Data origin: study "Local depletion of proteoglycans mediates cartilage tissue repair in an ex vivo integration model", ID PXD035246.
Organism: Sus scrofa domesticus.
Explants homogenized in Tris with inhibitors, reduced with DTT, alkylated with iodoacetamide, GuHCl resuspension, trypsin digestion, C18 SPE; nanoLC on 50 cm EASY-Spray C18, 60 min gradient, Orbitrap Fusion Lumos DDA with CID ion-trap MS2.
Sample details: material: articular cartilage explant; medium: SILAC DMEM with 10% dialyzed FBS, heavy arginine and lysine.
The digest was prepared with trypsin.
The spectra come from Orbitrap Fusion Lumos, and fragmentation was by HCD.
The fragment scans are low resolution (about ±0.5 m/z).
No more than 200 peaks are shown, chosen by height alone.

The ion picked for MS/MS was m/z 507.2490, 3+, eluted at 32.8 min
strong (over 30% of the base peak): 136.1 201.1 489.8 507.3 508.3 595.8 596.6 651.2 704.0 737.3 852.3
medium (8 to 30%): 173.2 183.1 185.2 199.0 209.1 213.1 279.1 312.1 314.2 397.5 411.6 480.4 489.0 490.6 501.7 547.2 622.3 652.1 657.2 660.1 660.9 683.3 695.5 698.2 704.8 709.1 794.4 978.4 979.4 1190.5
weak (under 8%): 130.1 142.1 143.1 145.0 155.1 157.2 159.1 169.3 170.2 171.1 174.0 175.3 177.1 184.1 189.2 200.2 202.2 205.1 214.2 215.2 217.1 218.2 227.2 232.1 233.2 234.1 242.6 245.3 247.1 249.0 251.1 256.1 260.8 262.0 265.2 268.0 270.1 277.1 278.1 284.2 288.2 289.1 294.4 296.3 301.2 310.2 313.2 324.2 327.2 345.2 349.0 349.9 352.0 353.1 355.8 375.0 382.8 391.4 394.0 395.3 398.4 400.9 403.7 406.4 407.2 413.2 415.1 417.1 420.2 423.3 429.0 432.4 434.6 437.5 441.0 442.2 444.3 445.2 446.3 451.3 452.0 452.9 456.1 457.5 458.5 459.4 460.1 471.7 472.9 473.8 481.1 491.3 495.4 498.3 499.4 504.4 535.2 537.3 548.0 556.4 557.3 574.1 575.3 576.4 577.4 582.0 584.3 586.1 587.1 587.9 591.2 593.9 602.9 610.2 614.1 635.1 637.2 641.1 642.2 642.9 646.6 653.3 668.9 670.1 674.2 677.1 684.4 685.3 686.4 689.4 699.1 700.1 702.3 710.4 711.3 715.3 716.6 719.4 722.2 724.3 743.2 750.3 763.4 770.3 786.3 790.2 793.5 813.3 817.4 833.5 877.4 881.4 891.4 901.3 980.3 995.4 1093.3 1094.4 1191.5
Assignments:
y1 +R(+10)	185.2
y2 +E	314.2
y4²⁺ +LE	279.1
y5 +T	657.2
y6 +H	794.4
y7 +S	881.4
y8 +P	978.4
y8²⁺	489.8
y9²⁺ +D	547.2
y10 +P	1190.5
y10²⁺	595.8
y12²⁺ +SE	704.0
b2 +LS	201.1
y11-H2O²⁺	651.2
b2-H2O	183.1
b3-H2O	312.1
a2	173.2
y10³⁺ or y6²⁺	397.5
y8+i	979.4
y10+i	1191.5
Match: LSEPDPSHTLEER(+10) (prob. 99%)
Mods: a heavy SILAC label on R13
Share of listed intensity explained: 33%
Cleavages seen: 11 of 12
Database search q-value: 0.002